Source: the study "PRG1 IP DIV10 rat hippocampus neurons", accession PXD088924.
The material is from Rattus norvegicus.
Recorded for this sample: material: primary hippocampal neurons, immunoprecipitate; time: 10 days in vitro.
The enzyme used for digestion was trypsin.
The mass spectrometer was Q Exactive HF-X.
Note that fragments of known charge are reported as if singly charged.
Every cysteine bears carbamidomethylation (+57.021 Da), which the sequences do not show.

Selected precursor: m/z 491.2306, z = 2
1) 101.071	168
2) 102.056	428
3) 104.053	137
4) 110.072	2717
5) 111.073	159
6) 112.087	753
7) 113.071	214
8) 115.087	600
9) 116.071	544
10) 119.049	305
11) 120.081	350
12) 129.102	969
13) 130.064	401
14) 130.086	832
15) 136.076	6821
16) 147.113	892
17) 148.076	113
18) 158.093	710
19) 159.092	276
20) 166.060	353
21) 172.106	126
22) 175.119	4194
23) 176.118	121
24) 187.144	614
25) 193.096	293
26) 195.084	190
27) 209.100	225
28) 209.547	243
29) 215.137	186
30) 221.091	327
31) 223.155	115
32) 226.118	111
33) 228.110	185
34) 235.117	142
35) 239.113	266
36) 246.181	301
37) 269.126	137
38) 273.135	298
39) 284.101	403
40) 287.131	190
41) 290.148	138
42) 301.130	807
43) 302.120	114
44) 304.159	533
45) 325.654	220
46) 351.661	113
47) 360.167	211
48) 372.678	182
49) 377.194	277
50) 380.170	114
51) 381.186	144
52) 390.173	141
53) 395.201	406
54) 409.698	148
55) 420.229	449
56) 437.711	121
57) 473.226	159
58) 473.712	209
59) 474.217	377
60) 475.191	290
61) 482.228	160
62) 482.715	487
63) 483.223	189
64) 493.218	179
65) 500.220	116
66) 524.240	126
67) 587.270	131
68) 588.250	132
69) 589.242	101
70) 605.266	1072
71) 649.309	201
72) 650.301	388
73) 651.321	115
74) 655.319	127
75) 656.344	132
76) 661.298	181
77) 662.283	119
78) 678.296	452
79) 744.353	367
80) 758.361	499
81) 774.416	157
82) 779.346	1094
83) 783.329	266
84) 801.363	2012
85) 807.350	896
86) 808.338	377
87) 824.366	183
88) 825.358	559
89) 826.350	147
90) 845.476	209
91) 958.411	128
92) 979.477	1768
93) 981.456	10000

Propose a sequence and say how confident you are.
- YGRDWER [probable, 95%]

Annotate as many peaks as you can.
175.119 = y1 +R, 304.159 = y2 +E, 605.266 = y4 +DW, 381.186 = y5^2+ +R, 409.698 = y6^2+ +G, 221.091 = b2 +YG, 377.194 = b3 +R, 678.296 = b5 +DW, 807.350 = b6 +E, 158.093 = y1-17, 287.131 = y2-17, 588.250 = y4-17, 744.353 = y5-17, 372.678 = y5-17^2+, 801.363 = y6-17, 360.167 = b3-17, 474.217 = b4-18, 475.191 = b4-17, 193.096 = a2, 650.301 = a5, 779.346 = a6, 482.228 = p-18^2+, 482.715 = p-17^2+, 981.456 = p, 102.056 = Imm-E, 112.087 = Imm-R-17, 136.076 = Imm-Y, 159.092 = Imm-W

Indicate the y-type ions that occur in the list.
y1, y2, y4, y5 and y6.